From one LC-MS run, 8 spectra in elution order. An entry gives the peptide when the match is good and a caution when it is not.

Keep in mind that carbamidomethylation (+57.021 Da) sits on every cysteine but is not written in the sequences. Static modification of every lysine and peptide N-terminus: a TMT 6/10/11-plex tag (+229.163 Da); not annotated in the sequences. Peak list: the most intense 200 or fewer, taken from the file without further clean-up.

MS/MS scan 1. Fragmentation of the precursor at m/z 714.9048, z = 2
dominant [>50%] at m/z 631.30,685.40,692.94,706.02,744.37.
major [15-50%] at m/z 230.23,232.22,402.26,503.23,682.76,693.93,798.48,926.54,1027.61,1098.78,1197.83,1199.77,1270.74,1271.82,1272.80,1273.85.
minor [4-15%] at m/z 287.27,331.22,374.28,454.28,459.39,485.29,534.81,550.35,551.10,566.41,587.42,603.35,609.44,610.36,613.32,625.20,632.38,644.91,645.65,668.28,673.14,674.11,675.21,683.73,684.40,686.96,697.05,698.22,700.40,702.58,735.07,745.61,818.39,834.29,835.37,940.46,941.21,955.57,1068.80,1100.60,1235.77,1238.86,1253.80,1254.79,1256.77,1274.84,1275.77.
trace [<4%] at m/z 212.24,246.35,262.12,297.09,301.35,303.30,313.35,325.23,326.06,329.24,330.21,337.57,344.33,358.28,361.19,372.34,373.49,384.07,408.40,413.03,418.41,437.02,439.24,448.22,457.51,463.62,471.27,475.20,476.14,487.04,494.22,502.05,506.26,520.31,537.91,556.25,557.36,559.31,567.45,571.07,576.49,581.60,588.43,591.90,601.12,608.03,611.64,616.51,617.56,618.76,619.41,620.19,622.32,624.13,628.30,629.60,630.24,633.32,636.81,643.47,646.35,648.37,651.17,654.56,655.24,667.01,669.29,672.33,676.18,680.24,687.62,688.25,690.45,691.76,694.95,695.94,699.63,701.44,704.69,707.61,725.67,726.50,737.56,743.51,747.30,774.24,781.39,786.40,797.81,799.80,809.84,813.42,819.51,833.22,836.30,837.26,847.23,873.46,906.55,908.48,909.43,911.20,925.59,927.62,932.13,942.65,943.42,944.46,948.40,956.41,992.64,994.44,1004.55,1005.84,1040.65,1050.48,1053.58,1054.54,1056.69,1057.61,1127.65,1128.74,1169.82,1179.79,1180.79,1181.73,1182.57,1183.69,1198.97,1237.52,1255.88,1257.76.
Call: AALAQ[Deamidated]LQQEAR, probability 0.45; AALAQ[Deamidated]QLQEAR, probability 0.30; anything else, probability 0.25
The peaks leave doubt about the order of one residue pair.
Peaks accounted for (best match): 706.02 = p-H2O^2+; 685.40 = b5; 744.37 = y6; 631.30 = y5; 798.48 = b6; 926.54 = b7; 503.23 = y4; 668.28 = b5-NH3; 1254.79 = b10; 613.32 = y5-H2O; 632.38 = y5 iso1; 944.46 = y8; 1183.69 = b9; 1255.88 = b10 iso1; 669.29 = b5-NH3 iso1; 1057.61 = y9; 344.33 = a2; 927.62 = b7 iso1; 908.48 = b7-H2O

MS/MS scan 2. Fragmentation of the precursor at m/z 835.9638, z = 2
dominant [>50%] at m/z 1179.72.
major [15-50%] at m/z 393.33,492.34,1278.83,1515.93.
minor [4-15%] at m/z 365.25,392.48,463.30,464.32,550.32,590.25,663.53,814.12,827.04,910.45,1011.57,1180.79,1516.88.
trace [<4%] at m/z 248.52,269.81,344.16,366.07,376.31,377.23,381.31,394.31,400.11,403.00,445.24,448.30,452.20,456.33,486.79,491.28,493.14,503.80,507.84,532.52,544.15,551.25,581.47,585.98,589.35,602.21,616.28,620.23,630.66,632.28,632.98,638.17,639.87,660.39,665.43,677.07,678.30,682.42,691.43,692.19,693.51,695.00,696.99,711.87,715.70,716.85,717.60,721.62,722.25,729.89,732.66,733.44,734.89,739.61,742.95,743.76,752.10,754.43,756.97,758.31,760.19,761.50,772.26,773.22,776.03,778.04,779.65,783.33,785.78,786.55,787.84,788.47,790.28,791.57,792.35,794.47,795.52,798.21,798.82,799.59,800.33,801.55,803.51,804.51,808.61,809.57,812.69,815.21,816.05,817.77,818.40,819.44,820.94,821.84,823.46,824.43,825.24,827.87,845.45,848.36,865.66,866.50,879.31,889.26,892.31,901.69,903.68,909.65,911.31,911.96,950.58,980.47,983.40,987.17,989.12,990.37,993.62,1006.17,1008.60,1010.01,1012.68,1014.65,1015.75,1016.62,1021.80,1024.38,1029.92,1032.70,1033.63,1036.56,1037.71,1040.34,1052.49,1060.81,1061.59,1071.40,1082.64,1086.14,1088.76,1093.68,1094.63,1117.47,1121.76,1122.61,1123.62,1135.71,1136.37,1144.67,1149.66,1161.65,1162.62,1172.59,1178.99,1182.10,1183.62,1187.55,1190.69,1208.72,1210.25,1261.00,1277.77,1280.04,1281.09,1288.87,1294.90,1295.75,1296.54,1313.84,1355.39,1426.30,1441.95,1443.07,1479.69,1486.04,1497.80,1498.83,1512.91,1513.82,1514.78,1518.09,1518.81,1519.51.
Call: YVPATSCLSSK, probability 0.99
Peaks accounted for: 1179.72 = y9; 492.34 = b2; 393.33 = b1; 1278.83 = y10; 464.32 = a2; 1180.79 = y9 iso1; 365.25 = a1; 827.04 = p-H2O^2+; 550.32 = y3; 910.45 = y6; 1011.57 = y7; 663.53 = y4; 463.30 = y2; 823.46 = y5; 660.39 = b4; 639.87 = y10^2+; 761.50 = b5; 1161.65 = y9-H2O; 376.31 = y1; 1208.72 = b9; 1121.76 = b8; 493.14 = b2 iso1; 1082.64 = y8; 1008.60 = b7; 394.31 = b1 iso1; 1122.61 = b8 iso1; 1012.68 = y7 iso1; 377.23 = y1 iso1; 824.43 = y5 iso1; 911.31 = y6 iso1; 1162.62 = y9-H2O iso1; 551.25 = y3 iso1

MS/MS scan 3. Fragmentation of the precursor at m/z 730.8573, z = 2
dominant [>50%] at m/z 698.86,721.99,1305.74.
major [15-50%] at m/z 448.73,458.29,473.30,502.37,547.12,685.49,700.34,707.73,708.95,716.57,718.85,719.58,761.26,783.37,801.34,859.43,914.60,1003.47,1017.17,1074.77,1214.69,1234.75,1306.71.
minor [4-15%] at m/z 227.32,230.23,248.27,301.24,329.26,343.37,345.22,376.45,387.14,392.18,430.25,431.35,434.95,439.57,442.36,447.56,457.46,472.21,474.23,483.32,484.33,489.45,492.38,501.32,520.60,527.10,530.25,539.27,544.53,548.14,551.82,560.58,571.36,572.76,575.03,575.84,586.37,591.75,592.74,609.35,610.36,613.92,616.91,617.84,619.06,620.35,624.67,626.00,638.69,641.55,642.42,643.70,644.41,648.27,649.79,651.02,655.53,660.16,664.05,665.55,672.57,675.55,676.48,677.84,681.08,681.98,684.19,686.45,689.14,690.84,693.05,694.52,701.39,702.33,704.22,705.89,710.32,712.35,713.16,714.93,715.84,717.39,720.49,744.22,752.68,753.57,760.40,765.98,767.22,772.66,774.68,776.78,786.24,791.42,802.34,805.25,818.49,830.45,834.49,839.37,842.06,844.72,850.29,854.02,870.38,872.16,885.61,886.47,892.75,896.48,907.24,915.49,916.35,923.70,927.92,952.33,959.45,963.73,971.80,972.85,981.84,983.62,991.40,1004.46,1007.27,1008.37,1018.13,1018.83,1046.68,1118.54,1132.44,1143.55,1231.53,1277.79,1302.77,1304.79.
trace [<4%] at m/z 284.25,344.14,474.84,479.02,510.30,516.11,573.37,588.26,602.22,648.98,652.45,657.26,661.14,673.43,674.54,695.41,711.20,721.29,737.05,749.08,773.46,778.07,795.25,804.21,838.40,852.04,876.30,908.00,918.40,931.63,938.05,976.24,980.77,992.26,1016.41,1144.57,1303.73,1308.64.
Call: LDIETICCAH, probability 0.99
Peaks accounted for: 1305.74 = b9; 721.99 = p-H2O^2+; 458.29 = b2; 914.60 = b6; 700.34 = b4; 1234.75 = b8; 801.34 = b5; 1074.77 = b7; 783.37 = b5-H2O; 547.12 = y4; 502.37 = y8^2+; 1003.47 = y8; 761.26 = y6; 1306.71 = b9 iso1; 571.36 = b3; 387.14 = y3; 896.48 = b6-H2O; 915.49 = b6 iso1; 430.25 = a2; 660.16 = y5; 1118.54 = y9; 701.39 = b4 iso1; 343.37 = b1; 548.14 = y4 iso1; 1004.46 = y8 iso1; 802.34 = b5 iso1; 661.14 = y5 iso1

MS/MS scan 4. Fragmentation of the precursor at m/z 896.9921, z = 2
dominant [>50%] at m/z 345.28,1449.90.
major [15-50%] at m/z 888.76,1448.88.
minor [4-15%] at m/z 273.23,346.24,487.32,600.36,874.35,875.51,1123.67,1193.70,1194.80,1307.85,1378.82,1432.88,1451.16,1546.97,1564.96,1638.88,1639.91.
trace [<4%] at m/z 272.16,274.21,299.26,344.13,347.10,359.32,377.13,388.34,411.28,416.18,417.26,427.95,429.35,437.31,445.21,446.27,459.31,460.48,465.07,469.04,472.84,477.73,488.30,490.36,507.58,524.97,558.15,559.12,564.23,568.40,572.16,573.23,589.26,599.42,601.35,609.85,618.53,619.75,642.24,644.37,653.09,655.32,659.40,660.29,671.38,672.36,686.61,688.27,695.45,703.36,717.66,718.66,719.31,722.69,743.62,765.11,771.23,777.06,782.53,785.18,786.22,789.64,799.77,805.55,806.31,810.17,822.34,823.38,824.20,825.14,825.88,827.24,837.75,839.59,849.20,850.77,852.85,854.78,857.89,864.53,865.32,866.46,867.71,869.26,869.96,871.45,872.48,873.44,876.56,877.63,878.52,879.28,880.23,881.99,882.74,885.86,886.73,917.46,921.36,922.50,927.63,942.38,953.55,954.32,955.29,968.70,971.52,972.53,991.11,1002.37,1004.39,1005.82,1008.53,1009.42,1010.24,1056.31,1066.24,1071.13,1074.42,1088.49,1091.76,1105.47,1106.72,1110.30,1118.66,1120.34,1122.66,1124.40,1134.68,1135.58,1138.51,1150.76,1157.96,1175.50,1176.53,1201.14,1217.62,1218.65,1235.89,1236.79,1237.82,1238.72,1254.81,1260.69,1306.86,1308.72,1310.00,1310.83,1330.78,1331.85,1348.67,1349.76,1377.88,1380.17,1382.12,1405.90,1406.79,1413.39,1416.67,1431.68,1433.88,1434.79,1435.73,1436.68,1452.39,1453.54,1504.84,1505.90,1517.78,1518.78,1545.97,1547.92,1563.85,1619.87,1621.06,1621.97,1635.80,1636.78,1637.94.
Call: N[Deamidated]AAIANSVYTIGVNR, probability 0.99
Peaks accounted for: 345.28 = b1; 1448.88 = y14; 600.36 = b4; 1193.70 = y11; 487.32 = b3; 416.18 = b2; 601.35 = b4 iso1; 1122.66 = y10; 445.21 = y4; 971.52 = b8; 671.38 = b5; 872.48 = b7; 1331.85 = b11-NH3; 459.31 = a3; 1008.53 = y9; 659.40 = y6; 1134.68 = b9; 1218.65 = b10-NH3; 1306.86 = y12; 488.30 = b3 iso1; 446.27 = y4 iso1

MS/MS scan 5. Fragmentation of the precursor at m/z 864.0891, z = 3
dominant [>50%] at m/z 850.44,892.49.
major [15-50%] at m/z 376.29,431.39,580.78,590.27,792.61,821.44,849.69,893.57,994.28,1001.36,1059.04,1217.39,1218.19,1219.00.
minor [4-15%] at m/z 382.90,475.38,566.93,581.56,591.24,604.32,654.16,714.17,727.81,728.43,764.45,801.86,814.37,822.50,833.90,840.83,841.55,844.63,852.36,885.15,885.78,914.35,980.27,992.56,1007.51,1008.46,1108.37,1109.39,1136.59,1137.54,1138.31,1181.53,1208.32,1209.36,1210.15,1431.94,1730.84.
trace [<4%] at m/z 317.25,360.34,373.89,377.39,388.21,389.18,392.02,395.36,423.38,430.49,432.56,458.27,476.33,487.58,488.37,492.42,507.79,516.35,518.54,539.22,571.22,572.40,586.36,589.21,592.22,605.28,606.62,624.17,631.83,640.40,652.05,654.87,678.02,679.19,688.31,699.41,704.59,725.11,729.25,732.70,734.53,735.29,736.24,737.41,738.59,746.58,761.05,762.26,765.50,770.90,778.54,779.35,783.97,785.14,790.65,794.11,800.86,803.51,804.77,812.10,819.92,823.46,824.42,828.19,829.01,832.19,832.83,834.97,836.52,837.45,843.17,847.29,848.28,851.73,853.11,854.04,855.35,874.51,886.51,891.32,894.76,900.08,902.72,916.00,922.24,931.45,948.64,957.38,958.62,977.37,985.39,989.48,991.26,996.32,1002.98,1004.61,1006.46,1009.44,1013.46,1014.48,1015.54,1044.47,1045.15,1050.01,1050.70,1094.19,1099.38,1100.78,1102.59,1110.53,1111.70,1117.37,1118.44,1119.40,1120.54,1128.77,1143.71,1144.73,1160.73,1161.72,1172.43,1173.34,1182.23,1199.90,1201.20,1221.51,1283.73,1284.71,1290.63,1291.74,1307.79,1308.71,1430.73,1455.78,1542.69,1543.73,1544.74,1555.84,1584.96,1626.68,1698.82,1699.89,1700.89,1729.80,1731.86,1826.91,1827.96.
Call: SASDRDLGEFFEDAGCEVK, probability 0.99
Peaks accounted for: 892.49 = y6; 849.69 = b13^2+; 792.61 = b12^2+; 1001.36 = y15^2+; 821.44 = y5; 590.27 = b4; 893.57 = y6 iso1; 376.29 = y1; 580.78 = b9^2+; 994.28 = b16^2+; 431.39 = b6^2+; 475.38 = y2; 1007.51 = y7; 1108.37 = b18^2+; 764.45 = y4; 885.78 = b14^2+; 1008.46 = y7 iso1; 727.81 = b11^2+; 604.32 = y3; 822.50 = y5 iso1; 1137.54 = y18^2+; 1136.59 = y8; 591.24 = b4 iso1; 1730.84 = y13 iso1; 1283.73 = y9; 1160.73 = b9; 1729.80 = y13; 765.50 = y4 iso1; 1698.82 = b13; 476.33 = y2 iso1; 1699.89 = b13 iso1; 1284.71 = y9 iso1; 377.39 = y1 iso1; 1430.73 = y10; 516.35 = b8^2+; 317.25 = b1; 388.21 = b2; 1161.72 = b9 iso1; 605.28 = y3 iso1

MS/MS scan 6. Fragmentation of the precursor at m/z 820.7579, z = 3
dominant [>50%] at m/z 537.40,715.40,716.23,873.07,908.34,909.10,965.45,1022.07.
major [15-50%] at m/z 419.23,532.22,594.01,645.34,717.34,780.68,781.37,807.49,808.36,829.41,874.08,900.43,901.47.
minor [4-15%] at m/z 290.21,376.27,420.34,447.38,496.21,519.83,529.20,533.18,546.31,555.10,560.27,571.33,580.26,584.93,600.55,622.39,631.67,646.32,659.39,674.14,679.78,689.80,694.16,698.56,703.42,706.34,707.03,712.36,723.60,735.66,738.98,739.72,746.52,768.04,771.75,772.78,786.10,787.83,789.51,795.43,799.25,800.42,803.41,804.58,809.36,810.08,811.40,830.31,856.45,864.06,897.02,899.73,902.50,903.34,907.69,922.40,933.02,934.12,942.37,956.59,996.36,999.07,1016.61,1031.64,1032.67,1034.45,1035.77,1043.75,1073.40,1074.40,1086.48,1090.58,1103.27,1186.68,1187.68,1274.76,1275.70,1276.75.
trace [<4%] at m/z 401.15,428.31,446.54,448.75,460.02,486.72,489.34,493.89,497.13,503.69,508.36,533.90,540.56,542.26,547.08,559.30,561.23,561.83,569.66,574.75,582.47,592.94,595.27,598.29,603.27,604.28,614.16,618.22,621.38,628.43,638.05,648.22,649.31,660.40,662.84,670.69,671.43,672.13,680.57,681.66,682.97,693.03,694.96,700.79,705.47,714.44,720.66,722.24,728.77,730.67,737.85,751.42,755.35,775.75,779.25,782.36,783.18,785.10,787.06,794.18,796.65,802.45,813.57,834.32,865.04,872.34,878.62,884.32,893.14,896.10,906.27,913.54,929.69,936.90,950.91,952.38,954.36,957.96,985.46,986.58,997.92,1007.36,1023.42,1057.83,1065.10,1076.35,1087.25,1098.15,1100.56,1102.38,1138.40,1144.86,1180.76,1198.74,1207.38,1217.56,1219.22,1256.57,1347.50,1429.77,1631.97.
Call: NTTLGADNGIGDAMALAILEDR, probability 0.99
Peaks accounted for: 965.45 = b18^2+; 716.23 = y6 or b5; 908.34 = b17^2+; 715.40 = b13^2+; 873.07 = y17^2+ or b16^2+; 537.40 = b9^2+; 532.22 = y4; 645.34 = y5; 419.23 = y3; 781.37 = b14^2+; 900.43 = y8; 829.41 = y7; 594.01 = b10^2+; 807.49 = b15-H2O^2+; 659.39 = b4; 533.18 = y4 iso1; 646.32 = y5 iso1; 1031.64 = y9; 290.21 = y2; 706.34 = b13-H2O^2+; 622.39 = b11^2+; 679.78 = b12^2+; 864.06 = b16-H2O^2+ or y17-H2O^2+; 1086.48 = b20^2+; 1032.67 = y9 iso1; 1016.61 = b8; 546.31 = b3; 830.31 = y7 iso1; 420.34 = y3 iso1; 1073.40 = b9; 1217.56 = y11; 660.40 = b4 iso1

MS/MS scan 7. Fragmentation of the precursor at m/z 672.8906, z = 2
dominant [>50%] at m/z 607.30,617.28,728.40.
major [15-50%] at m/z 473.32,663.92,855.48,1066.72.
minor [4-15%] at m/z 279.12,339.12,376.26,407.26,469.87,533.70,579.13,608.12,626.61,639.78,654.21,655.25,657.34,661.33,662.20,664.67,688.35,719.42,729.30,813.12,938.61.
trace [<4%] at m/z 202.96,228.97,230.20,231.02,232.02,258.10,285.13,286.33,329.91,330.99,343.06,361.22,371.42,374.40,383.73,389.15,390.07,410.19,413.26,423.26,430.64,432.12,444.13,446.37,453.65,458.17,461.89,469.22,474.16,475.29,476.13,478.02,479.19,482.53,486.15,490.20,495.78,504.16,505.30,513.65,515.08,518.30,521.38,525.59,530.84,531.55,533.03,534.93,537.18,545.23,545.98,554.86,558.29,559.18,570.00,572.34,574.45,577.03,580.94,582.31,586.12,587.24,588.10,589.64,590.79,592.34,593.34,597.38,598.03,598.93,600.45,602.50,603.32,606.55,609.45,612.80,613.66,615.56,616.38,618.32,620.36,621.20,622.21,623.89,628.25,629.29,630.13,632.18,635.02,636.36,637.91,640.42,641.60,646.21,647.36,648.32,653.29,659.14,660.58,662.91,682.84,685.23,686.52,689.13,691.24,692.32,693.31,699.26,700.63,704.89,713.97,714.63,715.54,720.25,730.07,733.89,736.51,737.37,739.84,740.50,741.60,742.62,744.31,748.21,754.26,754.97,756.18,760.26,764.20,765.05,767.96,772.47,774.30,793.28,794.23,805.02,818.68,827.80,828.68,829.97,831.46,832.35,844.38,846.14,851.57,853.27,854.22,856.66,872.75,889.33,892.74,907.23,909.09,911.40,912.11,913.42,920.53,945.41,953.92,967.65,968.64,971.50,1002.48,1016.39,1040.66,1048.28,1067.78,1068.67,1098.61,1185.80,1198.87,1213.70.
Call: IGDAAAPIQFL, probability 0.99
Peaks accounted for: 728.40 = b6; 617.28 = y5; 1066.72 = b9; 663.92 = p-H2O^2+; 279.12 = y2; 657.34 = b5; 688.35 = y6; 938.61 = b8; 729.30 = b6 iso1; 407.26 = y3; 618.32 = y5 iso1; 558.29 = a4; 389.15 = y3-H2O; 1067.78 = b9 iso1; 390.07 = y3-H2O iso1

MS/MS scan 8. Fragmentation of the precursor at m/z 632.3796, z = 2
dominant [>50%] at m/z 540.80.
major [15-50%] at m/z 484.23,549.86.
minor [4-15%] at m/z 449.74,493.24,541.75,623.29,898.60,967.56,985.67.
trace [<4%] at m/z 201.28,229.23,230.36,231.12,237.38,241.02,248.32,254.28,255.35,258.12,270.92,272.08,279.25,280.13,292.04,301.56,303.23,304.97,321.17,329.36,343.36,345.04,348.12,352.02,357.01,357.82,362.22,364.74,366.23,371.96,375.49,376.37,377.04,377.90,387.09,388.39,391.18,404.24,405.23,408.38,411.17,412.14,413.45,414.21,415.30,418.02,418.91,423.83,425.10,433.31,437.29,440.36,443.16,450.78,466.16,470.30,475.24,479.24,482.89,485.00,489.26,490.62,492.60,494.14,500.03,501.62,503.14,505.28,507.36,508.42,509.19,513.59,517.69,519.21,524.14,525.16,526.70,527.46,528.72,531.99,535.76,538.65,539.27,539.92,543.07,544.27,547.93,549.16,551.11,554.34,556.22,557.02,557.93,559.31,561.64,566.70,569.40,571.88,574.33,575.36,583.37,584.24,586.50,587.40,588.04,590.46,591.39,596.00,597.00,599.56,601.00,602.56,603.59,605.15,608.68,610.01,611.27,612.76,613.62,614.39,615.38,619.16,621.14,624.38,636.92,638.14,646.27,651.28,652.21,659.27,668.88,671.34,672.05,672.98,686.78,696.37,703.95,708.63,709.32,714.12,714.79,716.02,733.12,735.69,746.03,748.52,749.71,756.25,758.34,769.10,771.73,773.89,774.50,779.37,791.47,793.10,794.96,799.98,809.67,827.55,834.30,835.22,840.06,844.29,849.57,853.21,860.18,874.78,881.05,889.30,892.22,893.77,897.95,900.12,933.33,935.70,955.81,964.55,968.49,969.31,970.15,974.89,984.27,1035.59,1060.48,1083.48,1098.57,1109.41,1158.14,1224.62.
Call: VNIGTLASLF, probability 0.90
Peaks accounted for: 623.29 = p-H2O^2+; 967.56 = b8-H2O; 898.60 = b7; 985.67 = b8; 827.55 = b6; 279.25 = y2; 366.23 = y3; 968.49 = b8-H2O iso1

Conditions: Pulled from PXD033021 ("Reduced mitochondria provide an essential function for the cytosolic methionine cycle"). Species: Paratrimastix pyriformis. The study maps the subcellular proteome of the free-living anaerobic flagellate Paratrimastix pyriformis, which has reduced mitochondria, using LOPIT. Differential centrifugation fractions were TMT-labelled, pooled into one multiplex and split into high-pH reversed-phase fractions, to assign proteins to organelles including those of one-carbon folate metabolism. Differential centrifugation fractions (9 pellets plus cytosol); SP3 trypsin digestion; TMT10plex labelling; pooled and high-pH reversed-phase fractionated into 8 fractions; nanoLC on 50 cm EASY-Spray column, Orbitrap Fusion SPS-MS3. Sample conditions: material: cells; tmt channels: differential centrifugation subcellular fractions (LOPIT). Proteins were cut into peptides with trypsin. Which instrument and fragmentation? Orbitrap Fusion and CID. MS2 resolution: low (0.5 m/z tolerance).